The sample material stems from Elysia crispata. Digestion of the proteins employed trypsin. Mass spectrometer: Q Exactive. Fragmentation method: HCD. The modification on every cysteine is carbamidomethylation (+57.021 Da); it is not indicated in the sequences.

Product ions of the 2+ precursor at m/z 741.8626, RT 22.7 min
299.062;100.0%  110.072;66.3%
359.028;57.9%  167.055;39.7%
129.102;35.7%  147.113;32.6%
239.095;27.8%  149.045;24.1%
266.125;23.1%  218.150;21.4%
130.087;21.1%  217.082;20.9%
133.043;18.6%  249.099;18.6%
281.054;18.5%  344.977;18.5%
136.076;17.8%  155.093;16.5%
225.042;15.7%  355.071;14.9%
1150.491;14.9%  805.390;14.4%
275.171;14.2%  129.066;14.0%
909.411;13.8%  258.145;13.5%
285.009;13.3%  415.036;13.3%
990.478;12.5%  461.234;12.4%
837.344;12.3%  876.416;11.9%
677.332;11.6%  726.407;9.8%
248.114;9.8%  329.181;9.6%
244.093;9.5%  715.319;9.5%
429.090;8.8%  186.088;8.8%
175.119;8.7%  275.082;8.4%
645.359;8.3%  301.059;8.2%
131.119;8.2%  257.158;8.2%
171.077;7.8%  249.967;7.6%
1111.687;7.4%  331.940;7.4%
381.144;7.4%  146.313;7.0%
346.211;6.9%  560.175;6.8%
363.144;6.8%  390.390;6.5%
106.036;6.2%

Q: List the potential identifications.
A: HQDQIDTAIDQAK [secure]

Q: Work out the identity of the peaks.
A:
mz,ion
110.072,H immonium
129.102,y1-H2O
130.087,y1-NH3
147.113,y1
218.150,y2
248.114,b2-H2O
249.099,b2-NH3
266.125,b2
329.181,y3-NH3
346.211,y3
363.144,b3-H2O
381.144,b3
461.234,y4
645.359,y6
909.411,b8

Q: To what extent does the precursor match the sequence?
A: m/z calculated: 741.8628. Resulting error: -0.3 ppm.

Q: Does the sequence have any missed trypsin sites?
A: It has none.

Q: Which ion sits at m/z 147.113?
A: m/z 147.113 is labelled y1, which refers to the last residue (K), charge 1+.

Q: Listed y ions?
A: y1, y2, y3, y4 and y6.